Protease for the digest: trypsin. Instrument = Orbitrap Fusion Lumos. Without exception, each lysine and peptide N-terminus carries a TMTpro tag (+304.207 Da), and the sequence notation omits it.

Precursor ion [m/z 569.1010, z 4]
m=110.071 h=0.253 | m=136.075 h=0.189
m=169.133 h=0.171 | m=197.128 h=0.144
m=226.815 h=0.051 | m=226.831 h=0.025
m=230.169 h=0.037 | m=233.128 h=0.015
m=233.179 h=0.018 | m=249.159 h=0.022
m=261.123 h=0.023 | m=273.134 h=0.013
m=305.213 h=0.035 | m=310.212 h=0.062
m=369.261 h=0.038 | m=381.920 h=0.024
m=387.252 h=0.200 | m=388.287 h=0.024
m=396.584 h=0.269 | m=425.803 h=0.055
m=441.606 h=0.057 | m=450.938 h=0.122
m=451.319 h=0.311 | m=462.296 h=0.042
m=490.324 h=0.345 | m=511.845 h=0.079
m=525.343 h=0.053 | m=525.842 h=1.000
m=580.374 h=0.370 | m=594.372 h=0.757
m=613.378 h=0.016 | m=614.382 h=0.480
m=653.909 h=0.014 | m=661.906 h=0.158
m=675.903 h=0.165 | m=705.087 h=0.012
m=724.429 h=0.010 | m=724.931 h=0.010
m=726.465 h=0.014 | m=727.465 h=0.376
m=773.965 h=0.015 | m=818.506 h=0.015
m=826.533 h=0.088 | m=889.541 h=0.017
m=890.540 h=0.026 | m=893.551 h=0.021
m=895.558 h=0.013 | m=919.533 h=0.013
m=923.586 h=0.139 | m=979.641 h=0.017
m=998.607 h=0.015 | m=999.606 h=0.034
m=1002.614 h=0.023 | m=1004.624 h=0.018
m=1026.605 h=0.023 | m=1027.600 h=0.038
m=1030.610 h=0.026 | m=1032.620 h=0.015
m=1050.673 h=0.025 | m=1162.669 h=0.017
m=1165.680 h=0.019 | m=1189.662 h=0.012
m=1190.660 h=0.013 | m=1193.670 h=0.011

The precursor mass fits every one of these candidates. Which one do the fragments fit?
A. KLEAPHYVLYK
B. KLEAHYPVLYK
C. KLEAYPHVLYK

Answer B: KLEAHYPVLYK. Matching the b and y ions to the spectrum gives 12 for A, 18 for B and 12 for C.

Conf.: almost certain
Assignments: immonium H 110.071 | immonium Y 136.075 | internal PV-CO 169.133 | internal PV 197.128 | internal YP-CO 233.128 | internal YP 261.123 | cleaved tag 305.213 | internal PVL 310.212 | b1++ 369.261 | b5+++ 396.584 | b2++ 425.803 | b6+++ 450.938 | y1 451.319 | y5++ 462.296 | b3++ 490.324 | b4++ 525.842 | b5++ 594.372 | y2 614.382 | b6++ 675.903 | b7++ 724.429 | b7++ 13C 724.931 | y3 727.465 | b8++ 773.965 | y4 826.533 | y5 923.586 | b3 979.641 | b4 1050.673